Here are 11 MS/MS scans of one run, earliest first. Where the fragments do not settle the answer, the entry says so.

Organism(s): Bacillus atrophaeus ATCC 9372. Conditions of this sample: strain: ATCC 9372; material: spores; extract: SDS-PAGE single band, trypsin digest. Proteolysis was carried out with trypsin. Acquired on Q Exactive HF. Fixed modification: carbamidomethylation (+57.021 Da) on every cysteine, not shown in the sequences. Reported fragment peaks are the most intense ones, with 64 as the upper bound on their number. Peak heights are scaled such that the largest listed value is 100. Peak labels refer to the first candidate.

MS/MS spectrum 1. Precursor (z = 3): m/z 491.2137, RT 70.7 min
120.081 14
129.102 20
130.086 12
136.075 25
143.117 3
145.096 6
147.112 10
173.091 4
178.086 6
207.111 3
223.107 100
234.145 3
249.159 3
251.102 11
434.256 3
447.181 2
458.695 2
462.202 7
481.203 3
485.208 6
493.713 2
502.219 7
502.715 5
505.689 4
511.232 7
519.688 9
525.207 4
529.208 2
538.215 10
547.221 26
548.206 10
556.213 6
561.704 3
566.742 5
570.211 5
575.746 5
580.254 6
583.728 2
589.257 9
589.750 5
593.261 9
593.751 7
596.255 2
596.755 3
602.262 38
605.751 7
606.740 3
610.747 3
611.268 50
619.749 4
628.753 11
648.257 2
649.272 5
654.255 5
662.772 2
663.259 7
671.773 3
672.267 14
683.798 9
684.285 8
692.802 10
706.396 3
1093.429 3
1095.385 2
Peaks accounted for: 129.102 -> y(1)-H2O+ | 130.086 -> y(1)-NH3+ | 136.075 -> immonium Y | 147.112 -> y(1)+ | 223.107 -> a(2)+ | 234.145 -> y(2)+ | 251.102 -> b(2)+ | 434.256 -> y(4)+ | 462.202 -> y(12)+++ | 485.208 -> prec-H2O+++ | 502.219 -> y(9)-H2O++ | 502.715 -> y(9)-NH3++ | 511.232 -> y(9)++ | 538.215 -> b(5)+ | 566.742 -> y(10)-H2O++ | 575.746 -> y(10)++ | 602.262 -> y(11)-H2O++ | 611.268 -> y(11)++ | 683.798 -> y(12)-H2O++ | 684.285 -> y(12)-NH3++ | 692.802 -> y(12)++
Rank 1: SYAESYLGETVSK and a calcium ion in place of two protons (+37.947 Da), position not fixed by the fragments
Chance of being right: 0.90
Taxon: Bacillus atrophaeus

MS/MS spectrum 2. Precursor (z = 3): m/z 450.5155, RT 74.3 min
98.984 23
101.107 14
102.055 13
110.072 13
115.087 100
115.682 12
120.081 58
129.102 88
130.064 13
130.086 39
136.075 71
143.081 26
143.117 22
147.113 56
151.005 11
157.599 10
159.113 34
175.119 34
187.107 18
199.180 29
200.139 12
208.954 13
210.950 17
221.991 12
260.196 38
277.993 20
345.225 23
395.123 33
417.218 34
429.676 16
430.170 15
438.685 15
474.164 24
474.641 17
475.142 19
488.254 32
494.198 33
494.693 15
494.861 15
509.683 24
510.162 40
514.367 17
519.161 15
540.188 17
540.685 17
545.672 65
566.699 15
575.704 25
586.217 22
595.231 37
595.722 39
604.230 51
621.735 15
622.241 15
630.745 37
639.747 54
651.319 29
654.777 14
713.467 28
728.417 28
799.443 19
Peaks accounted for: 101.107 -> immonium K | 102.055 -> immonium E | 115.087 -> a(2)+ | 129.102 -> y(1)-H2O+ | 130.086 -> y(1)-NH3+ | 136.075 -> immonium Y | 143.081 -> b(2)+ | 147.113 -> y(1)+ | 260.196 -> y(2)+ | 429.676 -> y(6)-H2O++ | 430.170 -> y(6)-NH3++ | 438.685 -> y(6)++ | 494.198 -> y(7)-H2O++ | 494.693 -> y(7)-NH3++ | 595.231 -> y(9)-H2O++ | 595.722 -> y(9)-NH3++ | 604.230 -> y(9)++ | 630.745 -> y(10)-H2O++ | 639.747 -> y(10)++
Rank 1: AASDEYNWDLK with a calcium ion in place of two protons (+37.947 Da) (unlocalised)
Chance of being right: 0.90
Taxon: Bacillus atrophaeus

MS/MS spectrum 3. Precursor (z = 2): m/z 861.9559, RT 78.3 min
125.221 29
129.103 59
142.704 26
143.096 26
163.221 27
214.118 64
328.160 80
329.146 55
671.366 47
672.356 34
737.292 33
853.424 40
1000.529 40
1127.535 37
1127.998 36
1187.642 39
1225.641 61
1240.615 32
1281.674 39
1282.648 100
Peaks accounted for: 129.103 -> y(1)-H2O+ | 214.118 -> b(2)+ | 328.160 -> b(3)+ | 671.366 -> y(6)+ | 1000.529 -> y(9)+ | 1225.641 -> y(12)+ | 1282.648 -> y(13)+
Rank 1: VNNIGPGAIN[+0.9840]TPINAEK
Chance of being right: 0.50
Other contenders: VNNIGPGAINTPIN[+0.9840]AEK (prob. 0.35)
The doubt is over which residue is modified.

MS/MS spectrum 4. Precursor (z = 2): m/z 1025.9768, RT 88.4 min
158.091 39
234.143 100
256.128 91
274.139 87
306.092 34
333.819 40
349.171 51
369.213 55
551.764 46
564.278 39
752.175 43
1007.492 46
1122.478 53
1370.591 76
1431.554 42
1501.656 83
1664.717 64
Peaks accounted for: 234.143 -> y(2)+ | 256.128 -> b(3)-H2O+ | 274.139 -> b(3)+ | 349.171 -> y(3)+ | 369.213 -> b(4)-H2O+ | 1501.656 -> y(12)+ | 1664.717 -> y(13)+
Rank 1: TATIYMTFENSKEWN[+0.9840]SK
Chance of being right: 0.85
Calculated monoisotopic mass: 2049.9354 Da
Taxon: Bacillus atrophaeus
Order taken from the database: T1-T3, M6-W14, S16-K17

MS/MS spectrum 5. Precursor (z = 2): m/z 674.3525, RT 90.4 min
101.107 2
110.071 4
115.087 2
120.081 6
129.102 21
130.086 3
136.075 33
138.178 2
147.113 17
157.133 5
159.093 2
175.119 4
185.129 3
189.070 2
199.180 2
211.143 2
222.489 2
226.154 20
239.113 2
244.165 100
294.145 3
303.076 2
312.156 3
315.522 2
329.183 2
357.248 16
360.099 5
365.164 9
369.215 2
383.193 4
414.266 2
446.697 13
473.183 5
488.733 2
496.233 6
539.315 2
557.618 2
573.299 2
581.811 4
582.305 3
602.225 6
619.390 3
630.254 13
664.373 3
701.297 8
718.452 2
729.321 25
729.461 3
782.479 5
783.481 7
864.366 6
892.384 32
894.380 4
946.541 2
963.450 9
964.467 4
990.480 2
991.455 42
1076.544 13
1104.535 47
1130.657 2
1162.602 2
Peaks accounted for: 101.107 -> immonium K | 129.102 -> y(1)-H2O+ | 130.086 -> y(1)-NH3+ | 136.075 -> immonium Y | 147.113 -> y(1)+ | 211.143 -> internal-LP | 226.154 -> y(2)-H2O+ | 244.165 -> y(2)+ | 357.248 -> y(3)+ | 630.254 -> b(6)+ | 718.452 -> y(6)+ | 729.321 -> b(7)+ | 892.384 -> b(8)+ | 991.455 -> b(9)+ | 1076.544 -> a(10)+ | 1104.535 -> b(10)+
Rank 1: M[+15.9949]SNGLE[-18.0106]VYVLPK
Chance of being right: 0.50
Other contenders: M[+15.9949]S[-18.0106]NGLEVYVLPK (prob. 0.40)
The doubt is over which residue is modified.
Taxon: Bacillus atrophaeus

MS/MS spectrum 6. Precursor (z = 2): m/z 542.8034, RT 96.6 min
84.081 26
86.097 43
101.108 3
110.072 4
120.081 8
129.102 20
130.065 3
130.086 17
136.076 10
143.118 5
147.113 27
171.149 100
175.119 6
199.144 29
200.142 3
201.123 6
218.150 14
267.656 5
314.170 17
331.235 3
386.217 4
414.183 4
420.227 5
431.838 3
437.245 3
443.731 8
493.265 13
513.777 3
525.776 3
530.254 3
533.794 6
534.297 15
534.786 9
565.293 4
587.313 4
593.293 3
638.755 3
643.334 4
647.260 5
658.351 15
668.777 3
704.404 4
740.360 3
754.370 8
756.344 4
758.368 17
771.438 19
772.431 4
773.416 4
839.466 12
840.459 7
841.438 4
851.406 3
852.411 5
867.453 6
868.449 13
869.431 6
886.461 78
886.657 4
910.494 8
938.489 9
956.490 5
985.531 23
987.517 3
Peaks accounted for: no ion series assigned
Rank 1: unidentified

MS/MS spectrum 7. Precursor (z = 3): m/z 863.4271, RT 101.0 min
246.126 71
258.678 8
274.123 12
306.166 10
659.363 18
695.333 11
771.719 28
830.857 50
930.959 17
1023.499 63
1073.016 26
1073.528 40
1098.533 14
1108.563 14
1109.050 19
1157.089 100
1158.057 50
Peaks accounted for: 246.126 -> a(2)+ | 274.123 -> b(2)+ | 659.363 -> y(5)+ | 771.719 -> y(21)+++ | 930.959 -> y(16)++ | 1023.499 -> y(18)++ | 1073.016 -> y(19)++ | 1108.563 -> y(20)++ | 1157.089 -> y(21)++
Rank 1: CLPAVGQGALAIECRESDEELLR with an M+2 precursor
Chance of being right: 0.90
Calculated monoisotopic mass: 2585.2578 Da
Taxon: Bacillus atrophaeus
Order taken from the database: C1-L2, G6-Q7, G8-D18, E19-R23

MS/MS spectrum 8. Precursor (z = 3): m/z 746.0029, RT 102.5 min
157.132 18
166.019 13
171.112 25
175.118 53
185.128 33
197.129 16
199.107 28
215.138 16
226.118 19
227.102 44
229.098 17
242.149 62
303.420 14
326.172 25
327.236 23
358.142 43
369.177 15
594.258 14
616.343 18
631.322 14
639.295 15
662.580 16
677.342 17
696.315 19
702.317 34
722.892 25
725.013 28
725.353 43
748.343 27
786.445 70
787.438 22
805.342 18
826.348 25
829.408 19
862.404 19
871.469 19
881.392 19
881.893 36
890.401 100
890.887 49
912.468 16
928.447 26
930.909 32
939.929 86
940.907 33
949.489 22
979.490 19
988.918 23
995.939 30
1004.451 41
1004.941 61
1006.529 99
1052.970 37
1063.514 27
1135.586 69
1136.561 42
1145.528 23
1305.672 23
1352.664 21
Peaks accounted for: no ion series assigned
Rank 1: no reliable match

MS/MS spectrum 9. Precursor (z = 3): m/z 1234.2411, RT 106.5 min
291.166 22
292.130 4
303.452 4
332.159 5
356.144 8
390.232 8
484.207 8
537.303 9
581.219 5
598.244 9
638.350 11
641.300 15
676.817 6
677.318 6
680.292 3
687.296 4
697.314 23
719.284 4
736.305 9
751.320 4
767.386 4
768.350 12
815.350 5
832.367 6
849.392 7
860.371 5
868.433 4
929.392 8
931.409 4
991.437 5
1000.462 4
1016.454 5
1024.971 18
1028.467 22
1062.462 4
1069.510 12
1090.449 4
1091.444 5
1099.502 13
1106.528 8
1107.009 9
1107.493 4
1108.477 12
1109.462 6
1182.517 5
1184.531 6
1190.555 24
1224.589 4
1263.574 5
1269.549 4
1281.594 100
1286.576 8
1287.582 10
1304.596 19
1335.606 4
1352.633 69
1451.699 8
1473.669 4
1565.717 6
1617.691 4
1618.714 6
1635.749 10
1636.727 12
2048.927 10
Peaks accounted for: 291.166 -> y(3)+ | 292.130 -> internal-QY | 332.159 -> internal-AYP | 356.144 -> internal-PEE | 390.232 -> y(4)+ | 537.303 -> y(5)+ | 598.244 -> internal-PEEQN | 638.350 -> y(6)+ | 641.300 -> y(12)++ | 676.817 -> y(13)++ | 677.318 -> y(13)++ iso1 | 697.314 -> internal-PEEQNV | 719.284 -> b(7)-NH3+ | 736.305 -> b(7)+ | 767.386 -> y(7)+ | 832.367 -> b(8)-NH3+ | 849.392 -> b(8)+ | 868.433 -> y(8)+ | 1016.454 -> y(19)-NH3++ | 1024.971 -> y(19)++ | 1069.510 -> y(10)+ | 1090.449 -> b(11)-H2O+ | 1091.444 -> b(11)-NH3+ | 1108.477 -> b(11)+ | 1184.531 -> y(11)+ | 1263.574 -> y(12)-H2O+ | 1281.594 -> y(12)+ | 1286.576 -> b(13)-H2O+ | 1287.582 -> b(13)-NH3+ | 1304.596 -> b(13)+ | 1335.606 -> y(13)-NH3+ | 1352.633 -> y(13)+ | 1451.699 -> y(14)+ | 1473.669 -> y(28)-H2O++ | 1565.717 -> y(15)+ | 2048.927 -> y(19)+
Rank 1: GQYQAGMIDGSPVP[+15.9949]AYPEEQNVAPDSNTETFVSGK with an M+1 precursor
Chance of being right: 0.75
Other contenders: GQYQAGMIDGSPVPAYP[+15.9949]EEQNVAPDSNTETFVSGK with an M+1 precursor (prob. 0.05); GQYQAGMIDGSP[+15.9949]VPAYPEEQNVAPDSNTETFVSGK with an M+1 precursor (prob. 0.05)
The doubt is over which residue is modified.
Taxon: Bacillus atrophaeus

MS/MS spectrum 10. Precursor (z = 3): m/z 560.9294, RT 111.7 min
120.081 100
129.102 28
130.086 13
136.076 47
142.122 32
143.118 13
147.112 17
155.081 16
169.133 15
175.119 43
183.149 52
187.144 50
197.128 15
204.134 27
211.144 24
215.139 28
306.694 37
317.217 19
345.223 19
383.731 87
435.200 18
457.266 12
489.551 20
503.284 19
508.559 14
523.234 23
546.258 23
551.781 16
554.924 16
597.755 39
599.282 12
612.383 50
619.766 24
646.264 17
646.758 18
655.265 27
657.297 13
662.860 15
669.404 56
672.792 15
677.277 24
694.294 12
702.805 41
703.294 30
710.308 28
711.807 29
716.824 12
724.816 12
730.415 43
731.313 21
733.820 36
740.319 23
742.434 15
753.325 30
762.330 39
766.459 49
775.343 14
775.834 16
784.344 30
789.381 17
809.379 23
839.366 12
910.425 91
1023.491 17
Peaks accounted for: 120.081 -> immonium F | 136.076 -> immonium Y | 175.119 -> y(1)+ | 187.144 -> a(2)+ | 197.128 -> b(2)-H2O+ | 215.139 -> b(2)+ | 435.200 -> y(3)-NH3+ | 489.551 -> y(12)+++ | 523.234 -> y(13)+++ | 554.924 -> prec-H2O+++ | 599.282 -> y(4)+ | 677.277 -> y(11)++ | 724.816 -> y(12)-H2O++ | 733.820 -> y(12)++ | 775.343 -> y(13)-H2O++ | 775.834 -> y(13)-NH3++ | 784.344 -> y(13)++
Rank 1: LTLDTIGLCGFNYR, carrying a calcium ion in place of two protons (+37.947 Da) at an undetermined site
Chance of being right: 0.40

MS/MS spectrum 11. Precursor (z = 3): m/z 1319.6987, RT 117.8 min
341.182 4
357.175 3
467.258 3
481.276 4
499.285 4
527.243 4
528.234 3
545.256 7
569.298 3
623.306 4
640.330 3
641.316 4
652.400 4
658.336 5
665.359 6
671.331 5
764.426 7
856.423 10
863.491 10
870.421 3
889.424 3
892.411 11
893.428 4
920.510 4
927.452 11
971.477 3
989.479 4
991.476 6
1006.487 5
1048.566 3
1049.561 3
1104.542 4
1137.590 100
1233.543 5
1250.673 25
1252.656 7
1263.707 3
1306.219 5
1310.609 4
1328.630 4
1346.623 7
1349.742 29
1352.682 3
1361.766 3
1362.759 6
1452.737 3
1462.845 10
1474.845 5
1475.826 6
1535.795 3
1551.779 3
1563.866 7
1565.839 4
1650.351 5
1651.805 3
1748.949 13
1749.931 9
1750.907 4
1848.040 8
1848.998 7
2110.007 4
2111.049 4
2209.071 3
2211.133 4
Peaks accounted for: 341.182 -> internal-PDK | 357.175 -> internal-NEI | 467.258 -> internal-PIAGQ | 527.243 -> b(5)-H2O+ | 528.234 -> b(5)-NH3+ | 545.256 -> b(5)+ | 569.298 -> y(10)++ | 640.330 -> b(6)-H2O+ | 641.316 -> b(6)-NH3+ | 652.400 -> internal-PDKLVV | 658.336 -> b(6)+ | 665.359 -> internal-PNPDKL | 671.331 -> y(5)+ | 856.423 -> y(7)+ | 870.421 -> b(8)-H2O+ | 927.452 -> y(8)+ | 971.477 -> b(9)-H2O+ | 989.479 -> b(9)+ | 1137.590 -> y(10)+ | 1233.543 -> b(11)+ | 1250.673 -> y(11)+ | 1306.219 -> y(24)++ | 1328.630 -> b(12)-H2O+ | 1346.623 -> b(12)+ | 1349.742 -> y(12)+ | 1362.759 -> y(25)++ | 1462.845 -> y(13)+ | 1563.866 -> y(14)+ | 1650.351 -> y(30)++ | 1748.949 -> y(16)+ | 1848.040 -> y(17)+
Rank 1: TTVNEITETN[+0.9840]EIPNPDKLVVGQTIVIPIAGQFYDVK
Chance of being right: 0.85
Calculated monoisotopic mass: 3956.0670 Da
Taxon: Bacillus atrophaeus
Order taken from the database: T1-E5, T7-T9, N10-E11, P13-V19, G21-Q22, P27-I28, G30-Q31, F32-K36